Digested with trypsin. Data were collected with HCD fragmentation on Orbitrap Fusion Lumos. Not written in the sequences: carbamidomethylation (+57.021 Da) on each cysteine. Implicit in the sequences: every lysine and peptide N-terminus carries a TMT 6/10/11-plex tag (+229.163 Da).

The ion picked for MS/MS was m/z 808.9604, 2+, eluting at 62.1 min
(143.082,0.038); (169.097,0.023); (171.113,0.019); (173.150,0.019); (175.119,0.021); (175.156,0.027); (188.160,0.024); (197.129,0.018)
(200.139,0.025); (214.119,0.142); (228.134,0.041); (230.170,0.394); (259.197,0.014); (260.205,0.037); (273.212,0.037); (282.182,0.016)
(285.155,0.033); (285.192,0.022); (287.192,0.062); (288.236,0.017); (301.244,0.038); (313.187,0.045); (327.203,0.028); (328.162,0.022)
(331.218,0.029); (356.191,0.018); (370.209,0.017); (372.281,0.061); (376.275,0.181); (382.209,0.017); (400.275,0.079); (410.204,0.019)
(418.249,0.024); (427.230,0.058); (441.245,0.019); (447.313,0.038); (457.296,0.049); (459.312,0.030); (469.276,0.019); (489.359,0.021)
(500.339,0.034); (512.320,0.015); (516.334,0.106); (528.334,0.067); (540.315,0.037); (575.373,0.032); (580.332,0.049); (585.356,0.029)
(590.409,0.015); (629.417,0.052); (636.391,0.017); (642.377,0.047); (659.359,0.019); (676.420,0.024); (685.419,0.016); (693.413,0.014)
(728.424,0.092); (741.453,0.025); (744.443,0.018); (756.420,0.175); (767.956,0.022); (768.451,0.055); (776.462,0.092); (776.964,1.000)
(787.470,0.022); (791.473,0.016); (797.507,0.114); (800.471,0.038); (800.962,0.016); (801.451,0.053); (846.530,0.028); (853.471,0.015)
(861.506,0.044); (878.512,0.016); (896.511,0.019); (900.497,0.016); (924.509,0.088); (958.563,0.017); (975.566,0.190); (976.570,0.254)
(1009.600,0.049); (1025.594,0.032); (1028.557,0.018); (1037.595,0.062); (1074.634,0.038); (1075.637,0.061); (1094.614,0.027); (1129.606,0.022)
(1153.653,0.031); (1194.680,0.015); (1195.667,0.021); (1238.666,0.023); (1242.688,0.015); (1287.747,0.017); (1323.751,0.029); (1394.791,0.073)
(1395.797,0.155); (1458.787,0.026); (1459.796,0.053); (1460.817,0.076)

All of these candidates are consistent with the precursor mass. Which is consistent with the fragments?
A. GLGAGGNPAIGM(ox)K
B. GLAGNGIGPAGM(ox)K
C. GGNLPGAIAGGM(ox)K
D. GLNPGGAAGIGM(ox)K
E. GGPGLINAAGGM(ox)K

A

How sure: firm, 99%
Annotated peaks: 376.275 (y1), 580.332 (y3), 693.413 (y4), 861.506 (y6), 287.192 (b1), 400.275 (b2), 457.296 (b3), 528.334 (b4), 585.356 (b5), 642.377 (b6), 756.420 (b7), 853.471 (b8), 924.509 (b9), 1037.595 (b10), 1094.614 (b11), 459.312 (y2-CH4SO), 516.334 (y3-CH4SO), 629.417 (y4-CH4SO), 797.507 (y6-CH4SO), 1025.594 (y9-CH4SO), 1153.653 (y11-CH4SO), 259.197 (a1), 372.281 (a2), 500.339 (a4), 728.424 (a7), 896.511 (a9), 1009.600 (a10), 776.964 (p-CH4SO²⁺), 282.182 (internal-PAI), 230.170 (whole tag)